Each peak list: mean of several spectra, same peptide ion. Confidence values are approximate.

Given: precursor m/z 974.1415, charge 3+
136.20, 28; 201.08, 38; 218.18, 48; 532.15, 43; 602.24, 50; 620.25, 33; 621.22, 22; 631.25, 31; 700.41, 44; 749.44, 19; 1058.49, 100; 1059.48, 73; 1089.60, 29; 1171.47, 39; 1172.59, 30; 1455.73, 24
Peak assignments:
218.18  y2 +AK
700.41  y8
1059.48  y11 +N[Deamidated]DE
1172.59  y12 +L
620.25  b7
201.08  y2-NH3
136.20  y3-H2O^2
602.24  b7-H2O
Putative IDs:
  SGAAVSM[Oxidation]PGMMDTVLNLGLN[Deamidated]DEVAAGLAAK (45%)
  SGAAVSM[Oxidation]PGMMDTVLN[Deamidated]LGLNDEVAAGLAAK (15%)
  anything else (40%)

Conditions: Species of origin: Zea mays. The technique used to fragment the peptides was HCD. Fragment masses are of low resolution, good to about 0.5 m/z.